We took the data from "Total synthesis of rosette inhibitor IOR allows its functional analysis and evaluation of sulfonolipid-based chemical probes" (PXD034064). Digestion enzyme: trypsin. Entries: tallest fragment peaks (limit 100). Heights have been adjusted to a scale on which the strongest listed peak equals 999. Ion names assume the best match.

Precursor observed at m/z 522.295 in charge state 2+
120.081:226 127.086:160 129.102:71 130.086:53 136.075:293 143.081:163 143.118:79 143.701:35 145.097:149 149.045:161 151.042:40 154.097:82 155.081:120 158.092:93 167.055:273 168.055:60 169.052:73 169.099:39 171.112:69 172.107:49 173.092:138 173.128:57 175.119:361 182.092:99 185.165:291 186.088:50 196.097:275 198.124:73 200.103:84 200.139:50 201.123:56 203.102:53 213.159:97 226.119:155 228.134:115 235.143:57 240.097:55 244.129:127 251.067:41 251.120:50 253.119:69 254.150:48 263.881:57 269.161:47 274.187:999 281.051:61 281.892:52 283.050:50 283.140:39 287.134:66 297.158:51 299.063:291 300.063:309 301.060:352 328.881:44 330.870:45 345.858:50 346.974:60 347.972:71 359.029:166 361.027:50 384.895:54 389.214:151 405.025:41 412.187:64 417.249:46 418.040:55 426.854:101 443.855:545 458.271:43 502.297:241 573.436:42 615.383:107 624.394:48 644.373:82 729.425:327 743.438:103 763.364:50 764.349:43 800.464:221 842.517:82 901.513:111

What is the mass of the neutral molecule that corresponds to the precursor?
It comes to 1042.575 Da, via (m/z − 1.00728) × 2.

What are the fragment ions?
  175.119 y1 +R
  274.187 y2 +V
  389.214 y3 +D
  502.297 y4 +I
  615.383 y5 +I
  729.425 y6 +N
  800.464 y7 +A
  901.513 y8 +T
  143.081 b2 +AA
  244.129 b3 +T
  158.092 y1-NH3
  226.119 b3-H2O
  297.158 b4-H2O
  412.187 b5-NH3
  287.134 internal-TAN

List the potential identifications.
AATANIIDVR [confident]

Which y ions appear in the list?
y1, y2, y3, y4, y5, y6, y7 and y8.